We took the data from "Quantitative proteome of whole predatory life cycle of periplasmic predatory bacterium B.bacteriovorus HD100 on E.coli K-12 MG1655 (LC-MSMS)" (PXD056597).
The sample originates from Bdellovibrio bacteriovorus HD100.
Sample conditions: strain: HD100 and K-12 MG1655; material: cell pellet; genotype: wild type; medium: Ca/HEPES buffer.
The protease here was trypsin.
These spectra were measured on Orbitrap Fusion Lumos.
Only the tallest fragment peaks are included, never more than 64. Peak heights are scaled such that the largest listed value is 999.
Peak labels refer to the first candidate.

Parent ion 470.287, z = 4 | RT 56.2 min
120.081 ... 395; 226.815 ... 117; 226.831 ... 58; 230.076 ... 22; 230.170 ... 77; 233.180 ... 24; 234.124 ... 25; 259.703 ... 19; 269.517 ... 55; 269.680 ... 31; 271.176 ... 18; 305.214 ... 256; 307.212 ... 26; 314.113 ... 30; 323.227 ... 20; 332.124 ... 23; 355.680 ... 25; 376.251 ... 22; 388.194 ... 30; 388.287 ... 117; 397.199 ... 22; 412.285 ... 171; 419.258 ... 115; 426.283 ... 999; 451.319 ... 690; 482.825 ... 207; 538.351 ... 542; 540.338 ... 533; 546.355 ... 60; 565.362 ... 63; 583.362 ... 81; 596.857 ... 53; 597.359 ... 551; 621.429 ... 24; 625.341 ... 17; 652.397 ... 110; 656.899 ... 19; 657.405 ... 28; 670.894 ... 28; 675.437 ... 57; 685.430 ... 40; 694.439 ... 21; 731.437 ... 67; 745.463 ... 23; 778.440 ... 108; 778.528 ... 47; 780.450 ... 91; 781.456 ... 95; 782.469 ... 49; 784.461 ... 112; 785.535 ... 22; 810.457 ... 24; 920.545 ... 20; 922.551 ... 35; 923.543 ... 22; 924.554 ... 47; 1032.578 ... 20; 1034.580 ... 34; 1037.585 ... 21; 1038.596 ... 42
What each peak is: 451.32 [y1], 538.35 [y2], 269.68 [y2(2+)], 419.26 [b1], 426.28 [b2(2+)], 482.83 [b3(2+)], 540.34 [b4(2+)], 597.36 [b5(2+)], 670.89 [b6(2+)], 781.46 [y4-18], 230.08 [int DN], 120.08 [immonium F], 305.21 [whole tag]
Proposed peptide: (tmtpro)-NK(tmtpro)LDNFSK(tmtpro)
How sure: high, 99%
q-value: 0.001; Species: Bdellovibrio bacteriovorus; Observed mass: 1877.119 Da; Residues whose order the peaks leave open: none